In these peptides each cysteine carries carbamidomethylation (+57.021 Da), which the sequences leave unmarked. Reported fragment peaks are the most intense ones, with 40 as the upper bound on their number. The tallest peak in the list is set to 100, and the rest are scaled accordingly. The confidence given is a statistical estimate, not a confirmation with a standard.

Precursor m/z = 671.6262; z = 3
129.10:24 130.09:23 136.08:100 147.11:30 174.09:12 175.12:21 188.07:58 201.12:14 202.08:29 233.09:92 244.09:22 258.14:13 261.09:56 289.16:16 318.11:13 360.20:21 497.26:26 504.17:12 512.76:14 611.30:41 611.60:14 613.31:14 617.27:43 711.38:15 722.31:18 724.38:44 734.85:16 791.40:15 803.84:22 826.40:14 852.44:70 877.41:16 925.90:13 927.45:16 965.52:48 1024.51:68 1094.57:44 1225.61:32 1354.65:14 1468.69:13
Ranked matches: no reliable match

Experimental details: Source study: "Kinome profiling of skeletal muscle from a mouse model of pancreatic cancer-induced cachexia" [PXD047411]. The sample is from Mus musculus. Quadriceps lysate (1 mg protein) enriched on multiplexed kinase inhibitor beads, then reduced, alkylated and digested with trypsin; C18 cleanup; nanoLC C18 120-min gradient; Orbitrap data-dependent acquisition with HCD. The proteins underwent trypsin digestion. The instrument in this experiment was Q Exactive HF; ions were fragmented by HCD.